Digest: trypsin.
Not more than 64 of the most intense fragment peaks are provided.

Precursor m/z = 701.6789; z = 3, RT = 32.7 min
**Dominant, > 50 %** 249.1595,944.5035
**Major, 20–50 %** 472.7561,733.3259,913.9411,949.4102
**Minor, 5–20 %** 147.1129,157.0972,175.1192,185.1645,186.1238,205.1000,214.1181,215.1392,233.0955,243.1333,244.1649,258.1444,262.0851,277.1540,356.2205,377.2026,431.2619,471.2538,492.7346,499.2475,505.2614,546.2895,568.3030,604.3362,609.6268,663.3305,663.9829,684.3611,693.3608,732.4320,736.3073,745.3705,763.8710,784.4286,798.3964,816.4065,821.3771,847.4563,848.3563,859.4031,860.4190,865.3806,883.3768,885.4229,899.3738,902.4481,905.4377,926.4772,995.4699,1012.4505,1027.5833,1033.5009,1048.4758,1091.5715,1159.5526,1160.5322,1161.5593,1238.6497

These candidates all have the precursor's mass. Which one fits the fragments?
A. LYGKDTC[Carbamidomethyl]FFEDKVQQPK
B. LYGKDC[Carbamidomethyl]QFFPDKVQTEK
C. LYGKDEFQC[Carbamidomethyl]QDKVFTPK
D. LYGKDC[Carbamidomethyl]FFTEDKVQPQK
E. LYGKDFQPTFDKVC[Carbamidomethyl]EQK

B

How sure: 99%
What each peak is:
| m/z | ion |
|---|---|
| 147.1129 | y1 |
| 186.1238 | int. GK |
| 249.1595 | a2 |
| 258.1444 | y2-H2O |
| 277.1540 | b2 |
| 377.2026 | y3 |
| 471.2538 | int. DKVQ |
| 472.7561 | y8^2+ |
| 505.2614 | y4 |
| 546.2895 | y9^2+ |
| 604.3362 | y5 |
| 609.6268 | y15^3+ |
| 663.9829 | y16^3+ |
| 732.4320 | y6 |
| 763.8710 | y12^2+ |
| 821.3771 | y13^2+ |
| 847.4563 | y7 |
| 848.3563 | b7-NH3 |
| 865.3806 | b7 |
| 885.4229 | y14^2+ |
| 905.4377 | b15-H2O^2+ |
| 913.9411 | y15^2+ |
| 944.5035 | y8 |
| 995.4699 | y16^2+ |
| 1012.4505 | b8 |
| 1091.5715 | y9 |
| 1238.6497 | y10 |